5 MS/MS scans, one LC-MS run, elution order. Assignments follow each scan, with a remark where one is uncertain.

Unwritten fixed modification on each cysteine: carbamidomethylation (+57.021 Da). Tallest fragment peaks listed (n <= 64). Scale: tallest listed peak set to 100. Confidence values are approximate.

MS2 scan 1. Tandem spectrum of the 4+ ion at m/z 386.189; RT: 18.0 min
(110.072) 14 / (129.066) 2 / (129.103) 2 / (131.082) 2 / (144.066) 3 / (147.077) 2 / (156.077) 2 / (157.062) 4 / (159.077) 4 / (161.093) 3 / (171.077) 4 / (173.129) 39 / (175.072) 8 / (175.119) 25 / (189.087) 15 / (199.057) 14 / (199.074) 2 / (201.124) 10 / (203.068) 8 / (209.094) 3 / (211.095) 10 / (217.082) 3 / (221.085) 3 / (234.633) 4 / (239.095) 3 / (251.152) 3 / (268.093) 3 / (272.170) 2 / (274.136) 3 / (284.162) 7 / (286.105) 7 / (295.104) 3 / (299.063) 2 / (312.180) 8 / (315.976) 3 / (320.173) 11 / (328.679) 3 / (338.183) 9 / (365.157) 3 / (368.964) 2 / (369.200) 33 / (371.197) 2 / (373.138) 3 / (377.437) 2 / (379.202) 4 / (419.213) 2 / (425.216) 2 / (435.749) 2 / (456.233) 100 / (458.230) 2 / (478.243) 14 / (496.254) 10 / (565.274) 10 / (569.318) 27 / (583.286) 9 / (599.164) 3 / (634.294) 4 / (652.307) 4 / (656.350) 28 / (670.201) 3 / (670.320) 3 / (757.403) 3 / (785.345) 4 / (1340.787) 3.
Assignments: [(110.072, "immonium H"), (131.082, "internal SA-28"), (147.077, "internal SS-28"), (157.062, "internal SS-18"), (159.077, "internal SA"), (161.093, "internal TS-28"), (171.077, "internal TS-18"), (173.129, "a2"), (175.072, "internal SS"), (175.119, "y1"), (189.087, "internal TS"), (201.124, "b2"), (203.068, "internal SN(deam)"), (217.082, "internal N(deam)T"), (251.152, "internal LH"), (312.180, "y2"), (320.173, "b3-18"), (328.679, "y6^2"), (338.183, "b3"), (369.200, "y3"), (379.202, "y7^2"), (425.216, "b4"), (456.233, "y4"), (478.243, "b5-18"), (496.254, "b5"), (565.274, "b6-18"), (569.318, "y5"), (583.286, "b6"), (652.307, "b7-18"), (656.350, "y6"), (670.320, "b7"), (757.403, "y7"), (785.345, "b8")]
Rank 1: SLHSASSN(deam)TSLSGHR
Estimated confidence: 0.99
Elemental formula: C61H100N22O25
Cleavages seen: 13 of 14
Precursor neutral mass: 1540.727 Da

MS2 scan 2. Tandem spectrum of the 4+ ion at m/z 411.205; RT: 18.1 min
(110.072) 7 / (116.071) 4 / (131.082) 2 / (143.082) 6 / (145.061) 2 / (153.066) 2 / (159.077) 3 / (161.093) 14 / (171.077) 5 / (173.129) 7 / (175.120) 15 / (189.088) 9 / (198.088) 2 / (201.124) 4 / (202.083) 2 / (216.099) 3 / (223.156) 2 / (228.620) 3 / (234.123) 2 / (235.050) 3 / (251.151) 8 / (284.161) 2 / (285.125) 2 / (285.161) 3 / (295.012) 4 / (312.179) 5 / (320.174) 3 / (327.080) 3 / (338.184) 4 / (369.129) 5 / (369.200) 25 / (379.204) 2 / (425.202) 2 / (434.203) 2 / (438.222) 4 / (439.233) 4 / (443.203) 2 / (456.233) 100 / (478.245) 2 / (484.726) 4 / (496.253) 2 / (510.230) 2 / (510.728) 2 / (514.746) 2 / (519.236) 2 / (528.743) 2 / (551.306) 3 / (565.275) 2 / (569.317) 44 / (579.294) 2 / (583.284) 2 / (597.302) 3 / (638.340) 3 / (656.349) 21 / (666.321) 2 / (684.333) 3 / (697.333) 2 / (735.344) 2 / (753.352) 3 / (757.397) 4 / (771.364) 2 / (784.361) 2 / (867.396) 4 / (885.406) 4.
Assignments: [(110.072, "immonium H"), (131.082, "internal SA-28"), (145.061, "internal SG"), (159.077, "internal SA"), (161.093, "a2"), (171.077, "b2-18"), (173.129, "internal SL-28"), (175.120, "y1"), (189.088, "b2"), (198.088, "internal NT-18"), (201.124, "internal SL"), (202.083, "internal SN"), (216.099, "internal NT"), (223.156, "internal LH-28"), (228.620, "y4^2"), (251.151, "internal LH"), (284.161, "b3-18"), (285.161, "y5^2"), (312.179, "y2"), (320.174, "internal SLH-18"), (338.184, "internal SLH"), (369.200, "y3"), (379.204, "y7^2"), (434.203, "b9-18^2"), (438.222, "y4-18"), (439.233, "b4"), (456.233, "y4"), (484.726, "b10-18^2"), (514.746, "y10-17^2"), (551.306, "y5-18"), (569.317, "y5"), (579.294, "b6-18"), (597.302, "b6"), (638.340, "y6-18"), (656.349, "y6"), (666.321, "b7-18"), (684.333, "b7"), (753.352, "b8-18"), (757.397, "y7"), (771.364, "b8"), (867.396, "b9-18"), (885.406, "b9")]
Rank 1: TSLHSASSNTSLSGHR
Estimated confidence: 0.99
Elemental formula: C65H108N24O26
Cleavages seen: 12 of 15
Precursor neutral mass: 1640.791 Da

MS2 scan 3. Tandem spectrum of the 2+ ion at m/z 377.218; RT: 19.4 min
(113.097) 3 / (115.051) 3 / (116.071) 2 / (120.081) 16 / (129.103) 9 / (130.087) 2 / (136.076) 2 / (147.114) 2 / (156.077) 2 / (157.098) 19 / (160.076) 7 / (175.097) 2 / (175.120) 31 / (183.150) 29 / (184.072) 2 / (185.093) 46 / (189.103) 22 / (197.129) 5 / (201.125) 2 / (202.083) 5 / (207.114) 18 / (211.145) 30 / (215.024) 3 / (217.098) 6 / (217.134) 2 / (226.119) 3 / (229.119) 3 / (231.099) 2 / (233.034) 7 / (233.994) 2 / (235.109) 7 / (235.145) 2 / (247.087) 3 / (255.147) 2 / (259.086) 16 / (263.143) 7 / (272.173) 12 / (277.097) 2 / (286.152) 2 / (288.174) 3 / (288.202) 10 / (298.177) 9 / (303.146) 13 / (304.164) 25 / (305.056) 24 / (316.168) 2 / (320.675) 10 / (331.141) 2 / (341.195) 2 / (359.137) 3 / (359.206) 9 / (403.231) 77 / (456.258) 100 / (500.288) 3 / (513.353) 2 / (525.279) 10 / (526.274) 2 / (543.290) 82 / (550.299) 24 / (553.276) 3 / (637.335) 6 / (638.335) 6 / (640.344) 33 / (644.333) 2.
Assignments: [(175.120, "y1"), (183.150, "a2"), (211.145, "b2"), (255.147, "y2-17"), (263.143, "y5-18^2"), (272.173, "y2"), (320.675, "y6^2"), (341.195, "y3-18"), (359.206, "y3"), (525.279, "y5-18"), (543.290, "y5"), (640.344, "y6")]
Rank 1: IPPSSPR
Estimated confidence: 0.70
Precursor neutral mass: 752.421 Da

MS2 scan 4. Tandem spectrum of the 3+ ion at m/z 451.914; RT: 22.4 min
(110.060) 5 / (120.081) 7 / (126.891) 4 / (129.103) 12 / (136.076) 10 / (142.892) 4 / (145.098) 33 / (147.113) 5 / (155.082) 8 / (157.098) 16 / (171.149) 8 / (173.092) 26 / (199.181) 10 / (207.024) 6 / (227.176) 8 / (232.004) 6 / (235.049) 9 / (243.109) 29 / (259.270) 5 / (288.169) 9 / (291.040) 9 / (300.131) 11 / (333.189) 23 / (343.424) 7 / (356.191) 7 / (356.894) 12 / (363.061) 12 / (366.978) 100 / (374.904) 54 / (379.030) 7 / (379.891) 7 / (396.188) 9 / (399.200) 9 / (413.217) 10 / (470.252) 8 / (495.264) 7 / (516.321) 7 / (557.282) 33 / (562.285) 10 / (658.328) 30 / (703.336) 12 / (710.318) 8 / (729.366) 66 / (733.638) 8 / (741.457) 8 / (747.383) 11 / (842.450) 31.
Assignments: [(129.103, "a2"), (157.098, "b2"), (300.131, "internal GNQ"), (333.189, "y3"), (399.200, "b4"), (413.217, "y8-17^2"), (470.252, "y4"), (557.282, "y5"), (658.328, "y6"), (729.366, "y7"), (842.450, "y8")]
Rank 1: VGNQLIATSHTGR
Estimated confidence: 0.99
Elemental formula: C56H96N20O19
Cleavages seen: 8 of 12
Precursor neutral mass: 1352.720 Da

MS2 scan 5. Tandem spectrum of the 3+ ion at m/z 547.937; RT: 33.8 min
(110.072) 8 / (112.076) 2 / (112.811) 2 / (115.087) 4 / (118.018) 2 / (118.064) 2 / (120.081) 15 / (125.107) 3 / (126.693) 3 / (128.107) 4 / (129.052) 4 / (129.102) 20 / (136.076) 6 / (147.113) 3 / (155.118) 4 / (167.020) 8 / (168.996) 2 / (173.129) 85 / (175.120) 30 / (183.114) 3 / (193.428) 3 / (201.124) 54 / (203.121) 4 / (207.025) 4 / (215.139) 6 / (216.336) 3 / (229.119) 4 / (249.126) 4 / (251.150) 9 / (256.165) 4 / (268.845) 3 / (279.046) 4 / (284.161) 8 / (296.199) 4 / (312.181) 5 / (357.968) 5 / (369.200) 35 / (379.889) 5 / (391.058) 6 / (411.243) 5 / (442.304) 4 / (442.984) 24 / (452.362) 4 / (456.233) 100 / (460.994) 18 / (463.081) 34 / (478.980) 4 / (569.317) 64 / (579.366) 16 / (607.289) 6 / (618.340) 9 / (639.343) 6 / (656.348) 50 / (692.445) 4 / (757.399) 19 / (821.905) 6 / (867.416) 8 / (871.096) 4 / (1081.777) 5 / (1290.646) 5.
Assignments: [(110.072, "immonium H"), (173.129, "internal SL-28"), (175.120, "y1"), (183.114, "internal SL-18"), (201.124, "internal SL"), (251.150, "internal LH"), (284.161, "b3-18"), (312.181, "y2"), (369.200, "y3"), (456.233, "y4"), (569.317, "y5"), (656.348, "y6"), (757.399, "y7")]
Rank 1: TSLHSASSNTSLSGHR
Estimated confidence: 0.90
Elemental formula: C65H108N24O26
Cleavages seen: 7 of 15
Precursor neutral mass: 1640.789 Da

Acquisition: Sample from Homo sapiens. Fragmentation was done with HCD.